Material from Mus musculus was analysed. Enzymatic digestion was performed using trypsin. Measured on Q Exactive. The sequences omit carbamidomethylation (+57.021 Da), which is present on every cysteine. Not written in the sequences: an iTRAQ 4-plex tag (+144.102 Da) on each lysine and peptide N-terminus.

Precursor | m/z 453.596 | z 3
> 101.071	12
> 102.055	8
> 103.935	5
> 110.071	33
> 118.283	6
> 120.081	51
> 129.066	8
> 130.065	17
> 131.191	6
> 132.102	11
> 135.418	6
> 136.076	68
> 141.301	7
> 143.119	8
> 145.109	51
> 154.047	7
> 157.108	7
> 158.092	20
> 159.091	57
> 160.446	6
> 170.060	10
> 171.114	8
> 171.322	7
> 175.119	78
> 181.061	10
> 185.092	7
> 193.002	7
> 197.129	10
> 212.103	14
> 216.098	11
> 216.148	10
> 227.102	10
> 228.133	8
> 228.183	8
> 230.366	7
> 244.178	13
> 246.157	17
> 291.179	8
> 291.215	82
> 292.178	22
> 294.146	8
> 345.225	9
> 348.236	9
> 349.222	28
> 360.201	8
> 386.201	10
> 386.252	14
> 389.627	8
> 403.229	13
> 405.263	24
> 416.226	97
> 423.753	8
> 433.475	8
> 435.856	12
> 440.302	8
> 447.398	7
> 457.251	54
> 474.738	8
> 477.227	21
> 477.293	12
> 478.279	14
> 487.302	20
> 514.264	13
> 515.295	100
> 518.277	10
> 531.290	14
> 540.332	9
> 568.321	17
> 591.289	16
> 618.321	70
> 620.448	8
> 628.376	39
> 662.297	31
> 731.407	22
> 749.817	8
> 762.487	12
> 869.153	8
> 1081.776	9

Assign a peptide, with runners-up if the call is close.
AAEVLISQLDR - 99%

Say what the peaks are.
515.295 → b(4)
416.226 → b(3)
175.119 → y(1)
618.321 → y(5)
145.109 → tag ion
628.376 → b(5)
731.407 → y(6)
487.302 → a(4)
158.092 → y(1)-NH3
531.290 → y(4)
403.229 → y(3)
514.264 → y(4)-NH3
101.071 → immonium Q
216.148 → b(1)
386.201 → y(3)-NH3
102.055 → immonium E
157.108 → y(1)-H2O

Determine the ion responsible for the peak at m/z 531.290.
That's y(4) at m/z 531.290, in other words the last 4 residues (QLDR), charge 1+.

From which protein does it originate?
Cytoplasmic dynein 2 heavy chain 1 (Dync2h1, Q45VK7), residues 3170 to 3180.